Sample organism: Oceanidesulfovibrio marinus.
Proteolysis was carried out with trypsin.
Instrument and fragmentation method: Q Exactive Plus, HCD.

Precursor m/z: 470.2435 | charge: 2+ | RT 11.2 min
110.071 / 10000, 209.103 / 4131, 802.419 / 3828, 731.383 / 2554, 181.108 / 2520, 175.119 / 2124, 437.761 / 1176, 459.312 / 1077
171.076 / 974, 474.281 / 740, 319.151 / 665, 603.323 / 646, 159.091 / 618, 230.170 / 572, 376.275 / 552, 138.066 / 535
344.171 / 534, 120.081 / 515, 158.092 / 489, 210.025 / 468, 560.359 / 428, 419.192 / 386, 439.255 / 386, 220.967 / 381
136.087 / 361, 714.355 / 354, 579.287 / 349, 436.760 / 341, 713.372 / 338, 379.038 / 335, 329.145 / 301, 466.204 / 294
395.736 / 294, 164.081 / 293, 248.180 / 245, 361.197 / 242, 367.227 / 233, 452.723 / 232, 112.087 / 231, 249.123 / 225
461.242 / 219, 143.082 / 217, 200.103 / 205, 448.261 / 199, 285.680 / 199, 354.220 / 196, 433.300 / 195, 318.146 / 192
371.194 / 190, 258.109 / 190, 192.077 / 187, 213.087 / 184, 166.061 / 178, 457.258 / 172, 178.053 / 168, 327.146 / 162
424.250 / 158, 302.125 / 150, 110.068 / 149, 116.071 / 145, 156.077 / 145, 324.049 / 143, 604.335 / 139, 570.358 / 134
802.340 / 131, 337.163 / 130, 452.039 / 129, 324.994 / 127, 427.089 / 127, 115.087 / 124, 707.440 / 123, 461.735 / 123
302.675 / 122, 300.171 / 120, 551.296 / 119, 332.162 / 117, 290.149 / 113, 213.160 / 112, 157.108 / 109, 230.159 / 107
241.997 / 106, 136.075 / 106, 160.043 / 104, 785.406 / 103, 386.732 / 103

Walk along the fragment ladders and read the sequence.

Taking the precursor at m/z 470.2435 with its charge of 2+, we get a neutral mass of 938.472 Da.

y series from the C-terminal end, starting value H2O + H+ (19.018):
y1 175.119: +156.101 = R
y2 361.197: +186.078 = W
y3 474.281: +113.084 = L/I
y4 603.323: +129.042 = E
y5 731.383: +128.060 = Q
y6 802.419: +71.036 = A
Delta mass, final y ion to intact peptide (MH+): 137.06 = H

b series, N-terminal end first, starting from the mass of a proton (1.007):
b2 209.103: +208.096 = tentatively A + H, order unknown
b3 337.163: +128.060 = Q
b4 466.204: +129.041 = E
b5 579.287: +113.083 = L/I
From: last b ion; to: whole peptide (MH+ - H2O); difference: 342.18 = tentatively R + W, order unknown

The sequence assigned to this spectrum is HAQELWR, and its computed mass is 938.472 Da. The steps do not tell L from I, so the letters chosen there are not shown by the ladders.

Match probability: 0.99
Peak labels:
110.071  immonium H
112.087  immonium R-NH3
157.108  y1-H2O
158.092  y1-NH3
159.091  immonium W
175.119  y1
181.108  a2
200.103  internal AQ
209.103  b2
258.109  internal QE
290.149  b5^2
300.171  internal LW
319.151  b3-H2O
329.145  internal AQE
337.163  b3
344.171  y2-NH3
361.197  y2
371.194  internal QEL
457.258  y3-NH3
461.242  precursor-H2O^2
461.735  precursor-NH3^2
466.204  b4
474.281  y3
551.296  a5
579.287  b5
603.323  y4
713.372  y5-H2O
714.355  y5-NH3
731.383  y5
802.419  y6